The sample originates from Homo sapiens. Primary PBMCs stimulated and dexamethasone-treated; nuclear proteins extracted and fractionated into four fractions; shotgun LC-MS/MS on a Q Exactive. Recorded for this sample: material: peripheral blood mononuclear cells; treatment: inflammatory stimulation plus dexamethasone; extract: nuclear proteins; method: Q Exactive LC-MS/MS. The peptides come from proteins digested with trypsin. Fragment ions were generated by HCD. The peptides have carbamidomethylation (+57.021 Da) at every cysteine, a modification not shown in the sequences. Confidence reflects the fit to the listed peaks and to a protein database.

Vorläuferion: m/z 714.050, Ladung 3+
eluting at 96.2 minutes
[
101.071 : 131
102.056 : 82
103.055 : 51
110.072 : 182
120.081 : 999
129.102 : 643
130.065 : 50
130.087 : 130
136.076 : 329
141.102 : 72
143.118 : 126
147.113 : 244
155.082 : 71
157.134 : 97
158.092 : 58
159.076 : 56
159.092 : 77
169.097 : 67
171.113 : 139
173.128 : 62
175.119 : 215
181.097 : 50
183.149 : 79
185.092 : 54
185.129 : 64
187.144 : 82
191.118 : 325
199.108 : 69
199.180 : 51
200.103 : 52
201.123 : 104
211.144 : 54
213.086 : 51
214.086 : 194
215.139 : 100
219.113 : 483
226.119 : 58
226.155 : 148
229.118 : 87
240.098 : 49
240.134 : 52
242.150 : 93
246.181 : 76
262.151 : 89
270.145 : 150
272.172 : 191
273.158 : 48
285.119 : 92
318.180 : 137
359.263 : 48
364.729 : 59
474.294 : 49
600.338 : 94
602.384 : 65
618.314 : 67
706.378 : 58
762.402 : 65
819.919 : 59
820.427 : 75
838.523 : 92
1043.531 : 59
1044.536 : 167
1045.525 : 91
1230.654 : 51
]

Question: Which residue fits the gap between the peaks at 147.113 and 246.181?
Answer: Gap of 99.068 observed, consistent with residue mass 99.068 for valine (V).

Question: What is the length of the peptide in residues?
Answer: It has 19 residues.

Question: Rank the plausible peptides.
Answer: FAVALDSEQNNIHVKDIVK
Estimated confidence: confident

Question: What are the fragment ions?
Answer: {"120.08": "imm F", "129.10": "y1-H2O", "219.11": "b2", "191.12": "a2", "147.11": "y1", "110.07": "imm H", "318.18": "b3", "101.07": "imm Q", "130.09": "y1-NH3", "242.15": "internal-AVA", "838.52": "y7", "102.06": "imm E", "246.18": "y2", "820.43": "y14²⁺ M+1", "602.38": "y5", "762.40": "y13²⁺", "819.92": "y14²⁺", "474.29": "y4", "359.26": "y3"}